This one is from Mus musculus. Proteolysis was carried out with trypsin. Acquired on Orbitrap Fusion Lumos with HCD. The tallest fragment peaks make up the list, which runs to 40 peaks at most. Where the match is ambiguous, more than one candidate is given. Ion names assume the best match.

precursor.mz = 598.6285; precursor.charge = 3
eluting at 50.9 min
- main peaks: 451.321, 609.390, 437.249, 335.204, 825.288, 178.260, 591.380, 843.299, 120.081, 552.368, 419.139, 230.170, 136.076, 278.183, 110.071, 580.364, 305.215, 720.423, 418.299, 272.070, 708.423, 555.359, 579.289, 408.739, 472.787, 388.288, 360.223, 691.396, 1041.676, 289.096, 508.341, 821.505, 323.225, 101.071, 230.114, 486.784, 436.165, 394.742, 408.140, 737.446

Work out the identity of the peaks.
451.321 -> y1, 552.368 -> y2, 609.390 -> y3, 737.446 -> y4, 289.096 -> b2, 436.165 -> b3, 843.299 -> b6, 591.380 -> y3-H2O, 720.423 -> y4-NH3, 360.223 -> y4-H2O++, 272.070 -> b2-NH3, 419.139 -> b3-NH3, 825.288 -> b6-H2O, 101.071 -> a1, 230.114 -> int. TQ, 408.140 -> int. YED, 120.081 -> Imm-F, 136.076 -> Imm-Y, 305.215 -> cleaved tag

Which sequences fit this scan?
1. QC(cam)FYEDITQGTK(tmtpro) (99%)